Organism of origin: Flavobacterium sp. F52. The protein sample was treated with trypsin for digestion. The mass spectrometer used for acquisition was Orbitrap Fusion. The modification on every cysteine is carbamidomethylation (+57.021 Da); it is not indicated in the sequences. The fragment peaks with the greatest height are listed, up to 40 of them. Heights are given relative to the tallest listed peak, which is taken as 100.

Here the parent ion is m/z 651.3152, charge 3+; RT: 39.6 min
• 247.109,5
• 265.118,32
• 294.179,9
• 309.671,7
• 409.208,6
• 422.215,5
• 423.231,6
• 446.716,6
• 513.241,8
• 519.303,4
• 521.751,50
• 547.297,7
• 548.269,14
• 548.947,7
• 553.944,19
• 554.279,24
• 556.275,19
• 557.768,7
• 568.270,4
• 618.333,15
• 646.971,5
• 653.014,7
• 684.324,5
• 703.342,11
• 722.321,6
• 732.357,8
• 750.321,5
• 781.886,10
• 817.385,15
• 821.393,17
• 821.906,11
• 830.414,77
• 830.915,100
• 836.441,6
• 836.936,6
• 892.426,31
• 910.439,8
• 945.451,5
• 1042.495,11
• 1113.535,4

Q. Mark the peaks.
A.
y2	294.179
y3	409.208
y4	556.275
y5	703.342
y6	817.385
y7	945.451
y8	1042.495
y8^2	521.751
y9	1113.535
y13^2	732.357
y14^2	781.886
y15^2	830.414
y15^3	553.944
b9	910.439
y8-NH3^2	513.241
y9-H2O^2	548.269
y15-NH3^2	821.906
b7-H2O	722.321
b8-H2O	821.393
b9-H2O	892.426
b9-H2O^2	446.716
a2	265.118
int PVGHGV	547.297
y15^3 isotope	554.279
y15^2 isotope	830.915

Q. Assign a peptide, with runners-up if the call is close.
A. EYPVGHGVAPQNFFDFK
P(correct): 99%
Other contenders: none